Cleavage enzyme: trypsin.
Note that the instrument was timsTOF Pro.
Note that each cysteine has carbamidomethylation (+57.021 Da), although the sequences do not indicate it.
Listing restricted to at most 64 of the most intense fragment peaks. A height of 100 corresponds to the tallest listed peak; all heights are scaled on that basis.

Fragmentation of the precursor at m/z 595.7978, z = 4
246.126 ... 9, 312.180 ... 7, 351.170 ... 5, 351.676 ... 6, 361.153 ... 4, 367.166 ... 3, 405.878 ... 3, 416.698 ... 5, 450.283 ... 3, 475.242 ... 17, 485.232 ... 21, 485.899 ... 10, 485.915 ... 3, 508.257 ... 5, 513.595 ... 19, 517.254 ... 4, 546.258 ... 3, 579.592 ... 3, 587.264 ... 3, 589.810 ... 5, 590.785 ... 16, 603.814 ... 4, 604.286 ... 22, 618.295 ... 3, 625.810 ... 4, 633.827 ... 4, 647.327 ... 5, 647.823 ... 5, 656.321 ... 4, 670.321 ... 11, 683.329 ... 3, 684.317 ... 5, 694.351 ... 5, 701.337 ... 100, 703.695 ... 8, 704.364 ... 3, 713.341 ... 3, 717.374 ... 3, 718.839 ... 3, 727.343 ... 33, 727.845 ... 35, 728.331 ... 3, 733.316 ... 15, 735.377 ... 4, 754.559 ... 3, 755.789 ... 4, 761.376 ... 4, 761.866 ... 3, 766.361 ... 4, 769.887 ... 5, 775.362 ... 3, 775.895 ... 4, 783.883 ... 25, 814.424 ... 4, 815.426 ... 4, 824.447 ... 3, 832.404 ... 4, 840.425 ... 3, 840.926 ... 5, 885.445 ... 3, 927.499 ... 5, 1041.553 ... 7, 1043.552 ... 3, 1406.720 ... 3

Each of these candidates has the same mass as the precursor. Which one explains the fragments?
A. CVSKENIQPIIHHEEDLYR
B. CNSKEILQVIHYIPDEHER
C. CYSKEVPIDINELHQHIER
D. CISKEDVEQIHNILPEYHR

Choose D, CISKEDVEQIHNILPEYHR. Matched fragment ions of the b and y series: 3 for A, 2 for B, 0 for C and 20 for D.

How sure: very strong, 99%
Ions assigned: 246.126 is a2, 312.180 is y2, 351.170 is y5++, 361.153 is b3, 367.166 is b6++, 416.698 is b7++, 475.242 is y3, 485.232 is b12+++, 587.264 is y4-NH3, 589.810 is y9++, 604.286 is y4, 618.295 is b5, 670.321 is b11++, 683.329 is y5-H2O, 684.317 is y5-NH3, 701.337 is y5, 718.839 is b12-NH3++, 727.343 is b12++, 727.845 is b12++ 13C, 733.316 is b6, 775.362 is b13-NH3++, 783.883 is b13++, 814.424 is y6, 815.426 is y13-H2O++, 824.447 is y13++, 840.425 is b14++, 840.926 is b14++ 13C, 927.499 is y7, 1041.553 is y8